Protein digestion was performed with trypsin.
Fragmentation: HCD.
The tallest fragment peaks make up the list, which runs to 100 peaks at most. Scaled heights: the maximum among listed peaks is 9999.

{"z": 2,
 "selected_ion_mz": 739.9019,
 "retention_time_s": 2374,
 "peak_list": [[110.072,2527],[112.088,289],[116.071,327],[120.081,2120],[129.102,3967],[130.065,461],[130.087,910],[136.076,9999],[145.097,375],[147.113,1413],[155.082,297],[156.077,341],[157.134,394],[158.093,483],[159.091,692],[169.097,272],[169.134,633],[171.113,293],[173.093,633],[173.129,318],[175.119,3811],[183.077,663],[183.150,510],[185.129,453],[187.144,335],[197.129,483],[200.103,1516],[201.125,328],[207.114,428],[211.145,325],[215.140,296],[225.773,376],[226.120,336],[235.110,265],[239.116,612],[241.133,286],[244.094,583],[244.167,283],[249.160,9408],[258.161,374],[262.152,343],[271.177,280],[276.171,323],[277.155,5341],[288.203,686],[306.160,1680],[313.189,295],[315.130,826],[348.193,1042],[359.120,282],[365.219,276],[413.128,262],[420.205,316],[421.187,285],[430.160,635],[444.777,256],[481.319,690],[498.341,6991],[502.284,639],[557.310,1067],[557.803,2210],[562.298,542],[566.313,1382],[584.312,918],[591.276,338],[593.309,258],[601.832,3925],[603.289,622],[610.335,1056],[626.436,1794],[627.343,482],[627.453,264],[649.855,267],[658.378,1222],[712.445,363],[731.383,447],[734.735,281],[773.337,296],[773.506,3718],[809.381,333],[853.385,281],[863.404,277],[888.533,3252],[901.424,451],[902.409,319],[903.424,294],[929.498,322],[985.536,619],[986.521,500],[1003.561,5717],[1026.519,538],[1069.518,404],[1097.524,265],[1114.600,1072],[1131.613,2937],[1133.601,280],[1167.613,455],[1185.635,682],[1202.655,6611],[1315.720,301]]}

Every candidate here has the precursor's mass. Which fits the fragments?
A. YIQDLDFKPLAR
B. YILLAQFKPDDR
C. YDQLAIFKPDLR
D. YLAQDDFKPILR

The answer is D.

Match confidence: 0.99
Identified fragments: 112.088 immonium R-NH3; 120.081 immonium F; 136.076 immonium Y; 157.134 LA-CO internal; 158.093 y1-NH3+; 175.119 y1+; 183.150 PI-CO internal; 185.129 LA internal; 200.103 AQ internal; 211.145 PI internal; 244.094 QD internal; 249.160 a2+; 271.177 y2-NH3+; 276.171 FK internal; 277.155 b2+; 288.203 y2+; 313.189 LAQ internal; 315.130 AQD internal; 348.193 b3+; 359.120 QDD internal; 430.160 AQDD internal; 481.319 y4-NH3+; 498.341 y4+; 502.284 y8++; 557.310 y9-H2O++; 557.803 y9-NH3++; 566.313 y9++; 591.276 b5+; 601.832 y10++; 626.436 y5+; 649.855 y11-NH3++; 658.378 y11++; 773.506 y6+; 888.533 y7+; 1003.561 y8+; 1114.600 y9-NH3+; 1131.613 y9+; 1185.635 y10-NH3+; 1202.655 y10+